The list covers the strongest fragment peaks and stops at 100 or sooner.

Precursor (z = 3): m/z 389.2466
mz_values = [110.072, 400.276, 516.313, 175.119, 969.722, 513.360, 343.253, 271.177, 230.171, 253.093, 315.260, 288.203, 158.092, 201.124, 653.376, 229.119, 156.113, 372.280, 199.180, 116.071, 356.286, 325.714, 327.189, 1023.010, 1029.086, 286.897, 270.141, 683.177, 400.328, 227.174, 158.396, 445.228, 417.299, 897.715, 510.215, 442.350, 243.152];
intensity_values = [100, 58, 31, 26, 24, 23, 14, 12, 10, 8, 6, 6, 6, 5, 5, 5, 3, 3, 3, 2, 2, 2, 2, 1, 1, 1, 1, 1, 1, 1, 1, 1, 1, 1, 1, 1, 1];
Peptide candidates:
1. [+229.1629]-LGIHDIIR (confident, 99%)
Mods: a TMT 6/10/11-plex tag on the N-terminus; Calculated mass: 1164.7182 Da; Error: -0.2 ppm; Cleavages seen: 6 of 7; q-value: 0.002; From protein: Phosphatidylinositol 5-phosphate 4-kinase type-2 gamma (PIP4K2C, Q8TBX8); Protein's organism: Homo sapiens; Measured neutral mass: 1164.718 Da; Termini: one end was not made by the enzyme
Peak assignments:
- 110.07: imm(H)
- 400.28: b2+
- 516.31: y4+
- 175.12: y1+
- 513.36: b3+
- 343.25: b1+
- 271.18: y2-NH3+
- 230.17: whole tag
- 253.09: HD internal
- 315.26: a1+
- 288.20: y2+
- 158.09: y1-NH3+
- 201.12: DI-CO internal
- 653.38: y5+
- 229.12: DI internal
- 372.28: a2+
- 199.18: II-CO internal
- 325.71: b4++
- 327.19: y5++
- 227.17: II internal

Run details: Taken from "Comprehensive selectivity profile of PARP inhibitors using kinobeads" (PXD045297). Taxon: Homo sapiens. Sample details: material: lysate mix of HEK293, K-562, HepG2 cells and placenta; method: kinobeads pull-down, TMT labelled. The digesting enzyme was trypsin.